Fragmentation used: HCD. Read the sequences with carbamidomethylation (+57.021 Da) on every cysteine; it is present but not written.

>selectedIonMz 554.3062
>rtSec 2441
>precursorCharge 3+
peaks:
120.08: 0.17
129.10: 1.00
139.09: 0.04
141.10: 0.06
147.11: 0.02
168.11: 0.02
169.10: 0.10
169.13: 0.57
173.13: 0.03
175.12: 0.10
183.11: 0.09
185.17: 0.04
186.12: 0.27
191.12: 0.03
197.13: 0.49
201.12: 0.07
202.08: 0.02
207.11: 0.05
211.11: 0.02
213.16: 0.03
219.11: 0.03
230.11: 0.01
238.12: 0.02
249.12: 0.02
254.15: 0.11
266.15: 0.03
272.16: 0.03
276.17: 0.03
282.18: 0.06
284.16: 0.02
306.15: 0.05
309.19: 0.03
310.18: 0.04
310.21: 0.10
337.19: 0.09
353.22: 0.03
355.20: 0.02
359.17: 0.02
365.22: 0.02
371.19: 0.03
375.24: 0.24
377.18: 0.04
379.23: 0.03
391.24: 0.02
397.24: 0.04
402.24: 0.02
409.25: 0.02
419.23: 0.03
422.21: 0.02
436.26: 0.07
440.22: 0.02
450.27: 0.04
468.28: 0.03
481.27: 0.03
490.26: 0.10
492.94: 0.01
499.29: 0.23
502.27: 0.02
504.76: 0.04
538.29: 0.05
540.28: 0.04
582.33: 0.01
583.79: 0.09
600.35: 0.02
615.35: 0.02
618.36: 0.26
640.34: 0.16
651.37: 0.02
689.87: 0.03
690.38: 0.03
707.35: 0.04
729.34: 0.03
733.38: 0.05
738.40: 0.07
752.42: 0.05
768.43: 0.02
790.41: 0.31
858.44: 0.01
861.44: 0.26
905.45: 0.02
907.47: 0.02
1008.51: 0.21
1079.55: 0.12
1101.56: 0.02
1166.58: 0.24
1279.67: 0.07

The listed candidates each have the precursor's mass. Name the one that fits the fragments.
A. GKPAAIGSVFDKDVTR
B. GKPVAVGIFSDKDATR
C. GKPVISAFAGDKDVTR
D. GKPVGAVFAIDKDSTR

Candidate C.

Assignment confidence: confident, 99%
Peak labels:
mz,ion
120.08,imm. F
168.11,b2-18
169.10,b2-17
169.13,internal PV-28
173.13,internal IS-28
175.12,y1
183.11,b4-17^2
185.17,internal VI-28
186.12,b2
191.12,internal AF-28
197.13,internal PV
201.12,internal IS
213.16,internal VI
219.11,internal AF
254.15,internal ISA-18
266.15,b3-17
272.16,internal ISA
276.17,y2
306.15,internal SAF
310.21,internal PVI
365.22,b4-17
375.24,y3
377.18,internal SAFA
397.24,internal PVIS
419.23,internal ISAF
436.26,b9^2
468.28,internal PVISA
490.26,y4
504.76,y9^2
540.28,y10^2
583.79,y11^2
600.35,y5-18
615.35,internal PVISAF
618.36,y5
640.34,y12^2
689.87,y13^2
690.38,y13^2 M+1
733.38,y6
738.40,y14^2
790.41,y7
861.44,y8
1008.51,y9
1079.55,y10
1166.58,y11
1279.67,y12